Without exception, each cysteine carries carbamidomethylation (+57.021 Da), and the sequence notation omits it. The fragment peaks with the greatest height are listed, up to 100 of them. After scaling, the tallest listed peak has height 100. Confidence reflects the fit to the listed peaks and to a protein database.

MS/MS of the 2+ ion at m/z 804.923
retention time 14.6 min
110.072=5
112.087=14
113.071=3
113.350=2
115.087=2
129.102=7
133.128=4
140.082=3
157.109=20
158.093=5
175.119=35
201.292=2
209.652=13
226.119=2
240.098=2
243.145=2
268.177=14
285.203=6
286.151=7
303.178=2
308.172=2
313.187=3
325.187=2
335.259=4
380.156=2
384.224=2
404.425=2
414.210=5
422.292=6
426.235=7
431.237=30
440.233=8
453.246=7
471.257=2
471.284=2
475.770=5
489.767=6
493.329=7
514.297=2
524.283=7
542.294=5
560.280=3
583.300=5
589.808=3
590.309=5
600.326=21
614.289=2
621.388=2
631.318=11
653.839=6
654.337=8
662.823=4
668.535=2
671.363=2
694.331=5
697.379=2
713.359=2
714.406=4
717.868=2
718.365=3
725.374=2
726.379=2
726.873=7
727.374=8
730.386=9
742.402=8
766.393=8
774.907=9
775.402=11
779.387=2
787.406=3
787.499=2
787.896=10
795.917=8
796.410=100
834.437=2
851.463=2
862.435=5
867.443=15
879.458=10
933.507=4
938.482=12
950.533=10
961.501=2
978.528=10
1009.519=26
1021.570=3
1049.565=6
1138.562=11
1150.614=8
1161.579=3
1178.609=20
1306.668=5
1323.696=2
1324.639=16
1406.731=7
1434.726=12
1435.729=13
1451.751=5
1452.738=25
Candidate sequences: {"RKWEAAHVAEQQR": "very strong"}
Matched intensity: 77%
Bonds covered: 12 of 12
Observed mass: 1607.831 Da
Matched peaks: imm(H) = 110.07; imm(R-NH3) = 112.09; y1-H2O = 157.11; y1-NH3 = 158.09; y1 = 175.12; b2-NH3 = 268.18; b2 = 285.20; y2-NH3 = 286.15; y2 = 303.18; AHV internal = 308.17; y3-NH3 = 414.21; y3 = 431.24; b7++ = 440.23; b3 = 471.28; b8++ = 489.77; y4 = 560.28; b4-NH3 = 583.30; b10++ = 589.81; b4 = 600.33; y5-NH3 = 614.29; y5 = 631.32; b11++ = 653.84; b5-NH3 = 654.34; y11++ = 662.82; b5 = 671.36; y6-NH3 = 713.36; a6 = 714.41; b12++ = 717.87; y12-NH3++ = 718.37; b6-NH3 = 725.37; y12++ = 726.87; y12++ isotope = 727.37; y6 = 730.39; b6 = 742.40; parent-H2O++ = 795.92; parent-NH3++ = 796.41; a7 = 851.46; b7-NH3 = 862.44; y7 = 867.44; b7 = 879.46; y8 = 938.48; a8 = 950.53; b8-NH3 = 961.50; b8 = 978.53; y9 = 1009.52; a9 = 1021.57; b9 = 1049.57; y10 = 1138.56; a10 = 1150.61; b10-NH3 = 1161.58; b10 = 1178.61; b11 = 1306.67; y11 = 1324.64; a12 = 1406.73; b12 = 1434.73; b12 isotope = 1435.73; y12 = 1452.74

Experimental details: The sample originates from Homo sapiens. Conditions of this sample: material: T lymphocyte nuclei; silac mix: resting vs IL-2 stimulated 5 min. Method used for fragmentation: HCD.